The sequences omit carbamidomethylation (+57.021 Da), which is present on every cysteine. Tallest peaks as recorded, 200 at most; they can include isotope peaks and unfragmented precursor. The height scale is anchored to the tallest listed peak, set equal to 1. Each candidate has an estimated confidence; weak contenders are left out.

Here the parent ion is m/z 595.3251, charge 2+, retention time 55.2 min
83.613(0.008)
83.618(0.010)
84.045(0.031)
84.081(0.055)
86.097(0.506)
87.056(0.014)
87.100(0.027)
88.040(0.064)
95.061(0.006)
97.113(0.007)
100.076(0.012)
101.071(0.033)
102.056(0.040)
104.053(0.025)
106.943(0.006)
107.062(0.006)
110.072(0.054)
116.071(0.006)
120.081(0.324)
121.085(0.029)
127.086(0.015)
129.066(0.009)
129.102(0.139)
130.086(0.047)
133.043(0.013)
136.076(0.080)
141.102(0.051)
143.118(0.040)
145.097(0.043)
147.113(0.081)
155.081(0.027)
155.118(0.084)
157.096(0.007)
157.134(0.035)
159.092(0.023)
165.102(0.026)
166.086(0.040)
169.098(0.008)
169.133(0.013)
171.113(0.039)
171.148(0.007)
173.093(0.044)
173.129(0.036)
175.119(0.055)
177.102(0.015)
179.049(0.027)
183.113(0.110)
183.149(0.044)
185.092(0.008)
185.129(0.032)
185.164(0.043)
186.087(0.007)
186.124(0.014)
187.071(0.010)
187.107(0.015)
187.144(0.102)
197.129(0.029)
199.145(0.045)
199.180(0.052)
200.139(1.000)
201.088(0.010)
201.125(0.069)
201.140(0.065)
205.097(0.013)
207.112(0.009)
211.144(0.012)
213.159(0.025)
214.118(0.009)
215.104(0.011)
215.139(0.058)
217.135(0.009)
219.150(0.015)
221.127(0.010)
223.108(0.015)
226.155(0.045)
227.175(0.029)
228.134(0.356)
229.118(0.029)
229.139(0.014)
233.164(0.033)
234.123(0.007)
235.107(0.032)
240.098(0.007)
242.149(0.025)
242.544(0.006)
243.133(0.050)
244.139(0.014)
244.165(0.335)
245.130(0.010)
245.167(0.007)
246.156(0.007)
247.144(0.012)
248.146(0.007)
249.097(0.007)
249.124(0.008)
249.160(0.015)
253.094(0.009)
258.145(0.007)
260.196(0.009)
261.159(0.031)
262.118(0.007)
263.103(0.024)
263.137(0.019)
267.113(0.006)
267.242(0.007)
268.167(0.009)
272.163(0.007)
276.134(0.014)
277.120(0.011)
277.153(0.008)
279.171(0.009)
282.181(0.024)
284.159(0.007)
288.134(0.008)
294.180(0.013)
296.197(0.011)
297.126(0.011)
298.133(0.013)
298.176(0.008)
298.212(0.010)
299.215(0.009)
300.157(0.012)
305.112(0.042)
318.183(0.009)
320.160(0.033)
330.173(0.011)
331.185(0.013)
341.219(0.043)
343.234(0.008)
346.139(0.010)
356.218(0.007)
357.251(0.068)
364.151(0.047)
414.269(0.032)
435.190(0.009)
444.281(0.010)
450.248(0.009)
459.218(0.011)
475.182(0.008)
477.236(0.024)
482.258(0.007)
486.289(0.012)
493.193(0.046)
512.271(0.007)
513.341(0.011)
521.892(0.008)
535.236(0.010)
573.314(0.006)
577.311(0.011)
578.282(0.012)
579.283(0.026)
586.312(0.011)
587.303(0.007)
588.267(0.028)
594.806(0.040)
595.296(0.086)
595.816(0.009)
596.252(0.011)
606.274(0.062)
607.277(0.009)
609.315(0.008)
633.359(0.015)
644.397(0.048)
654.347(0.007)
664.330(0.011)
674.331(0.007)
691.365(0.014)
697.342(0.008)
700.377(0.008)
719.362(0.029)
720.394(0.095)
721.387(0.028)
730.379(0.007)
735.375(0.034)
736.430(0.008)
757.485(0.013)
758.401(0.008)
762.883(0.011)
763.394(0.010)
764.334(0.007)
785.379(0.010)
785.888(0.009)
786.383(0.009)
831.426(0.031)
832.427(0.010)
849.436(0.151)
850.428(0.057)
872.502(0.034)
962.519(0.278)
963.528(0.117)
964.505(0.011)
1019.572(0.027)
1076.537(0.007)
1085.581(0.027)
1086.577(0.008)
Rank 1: NIIESFELPK
Assignment confidence: 99%
Alternative assignments: -
Modifications: none
Precursor error: -2.8 ppm
Share of listed intensity explained: 58%
Bond coverage: 8 of 9
Cleavage: one end was not made by the enzyme
Order taken from the database: N1-I2
Fragment annotation: 84.045 = imm. E-H2O; 84.081 = imm. K-NH3; 86.097 = imm. L/I; 87.056 = a1; 87.100 = imm. L/I 13C; 102.056 = imm. E; 120.081 = imm. F; 121.085 = imm. F 13C; 129.102 = y1-H2O; 130.086 = y1-NH3; 147.113 = y1; 183.149 = int LP-CO; 199.180 = int II-CO; 200.139 = a2; 207.112 = int SF-CO; 211.144 = int LP; 215.139 = int IE-CO; 226.155 = y2-H2O; 227.175 = int II; 228.134 = b2; 229.139 = b2 13C; 235.107 = int SF; 243.133 = int IE; 244.165 = y2; 245.167 = y2 13C; 249.124 = int FE-CO; 277.120 = int FE; 341.219 = b3; 346.139 = int ESF-H2O; 356.218 = int IIE; 357.251 = y3; 364.151 = int ESF; 477.236 = int IESF; 486.289 = y4; 493.193 = int ESFE; 633.359 = y5; 720.394 = y6; 831.426 = y7-H2O; 832.427 = y7-H2O 13C; 849.436 = y7; 962.519 = y8; 963.528 = y8 13C

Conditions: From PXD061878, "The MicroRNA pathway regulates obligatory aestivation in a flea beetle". The sample is from Psylliodes chrysocephalus. Recorded for this sample: material: whole body, adult females (pool of 4). Enzyme used for proteolysis: trypsin. Measured on Q Exactive (HCD).